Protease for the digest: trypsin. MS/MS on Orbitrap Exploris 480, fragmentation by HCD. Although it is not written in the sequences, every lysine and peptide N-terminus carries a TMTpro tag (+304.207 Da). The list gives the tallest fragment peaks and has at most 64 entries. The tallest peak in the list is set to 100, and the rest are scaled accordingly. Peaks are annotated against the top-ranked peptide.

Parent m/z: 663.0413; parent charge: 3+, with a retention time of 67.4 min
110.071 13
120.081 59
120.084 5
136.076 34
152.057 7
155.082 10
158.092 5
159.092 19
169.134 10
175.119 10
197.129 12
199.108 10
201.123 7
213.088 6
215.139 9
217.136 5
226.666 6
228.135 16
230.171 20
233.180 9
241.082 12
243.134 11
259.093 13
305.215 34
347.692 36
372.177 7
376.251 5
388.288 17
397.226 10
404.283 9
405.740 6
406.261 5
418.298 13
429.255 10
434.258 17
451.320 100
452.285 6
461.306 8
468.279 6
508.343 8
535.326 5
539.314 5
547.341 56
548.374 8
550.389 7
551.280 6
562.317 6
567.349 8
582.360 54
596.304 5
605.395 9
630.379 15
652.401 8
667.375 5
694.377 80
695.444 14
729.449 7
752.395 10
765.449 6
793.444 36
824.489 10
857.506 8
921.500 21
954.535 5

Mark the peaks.
451.320	y(1)+
582.360	y(2)+
695.444	y(3)+
824.489	y(4)+
434.258	b(1)+
547.341	b(2)+
694.377	b(3)+
793.444	b(4)+
921.500	b(5)+
630.379	b(3)-CH4SO+
729.449	b(4)-CH4SO+
857.506	b(5)-CH4SO+
406.261	a(1)+
765.449	a(4)+
372.177	LEE internal
305.215	tag ion

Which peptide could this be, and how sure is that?
ELM(ox)VQLEELMK, 99%